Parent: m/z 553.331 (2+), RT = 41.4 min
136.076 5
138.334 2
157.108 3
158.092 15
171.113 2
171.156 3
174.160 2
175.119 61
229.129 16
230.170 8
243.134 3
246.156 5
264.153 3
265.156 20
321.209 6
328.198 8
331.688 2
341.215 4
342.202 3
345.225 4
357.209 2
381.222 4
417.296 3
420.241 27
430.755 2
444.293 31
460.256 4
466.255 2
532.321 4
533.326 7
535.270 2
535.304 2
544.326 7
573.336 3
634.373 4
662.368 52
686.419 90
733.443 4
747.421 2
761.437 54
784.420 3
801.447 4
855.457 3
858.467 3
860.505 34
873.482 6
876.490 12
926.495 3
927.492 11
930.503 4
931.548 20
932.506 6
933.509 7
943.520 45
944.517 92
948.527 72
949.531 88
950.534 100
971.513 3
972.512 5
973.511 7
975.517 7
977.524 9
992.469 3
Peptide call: [+304.2071]-DLEVVAR 0.99
Molecular formula: C42[13C]7H85N11[15N]2O15
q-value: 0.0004
Measured neutral mass: 1104.647 Da
Order taken from the database: none
Peak labels:
* 175.12 = y1
* 246.16 = y2
* 345.23 = y3
* 444.29 = y4
* 573.34 = y5
* 686.42 = y6
* 420.24 = b1
* 533.33 = b2
* 662.37 = b3
* 761.44 = b4
* 860.51 = b5
* 931.55 = b6
* 157.11 = y1-H2O
* 158.09 = y1-NH3
* 229.13 = y2-NH3
* 328.20 = y3-NH3
* 634.37 = a3
* 733.44 = a4
* 544.33 = precursor-H2O^2
* 171.11 = internal VA
* 243.13 = internal LE
* 342.20 = internal LEV

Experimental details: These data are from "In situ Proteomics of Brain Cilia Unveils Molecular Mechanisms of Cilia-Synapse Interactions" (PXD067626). The sample derives from Mus musculus. Experimental condition: extract: streptavidin-enriched biotinylated proteins; fraction: fraction 1. Digestion enzyme: trypsin. The fragments were produced by HCD.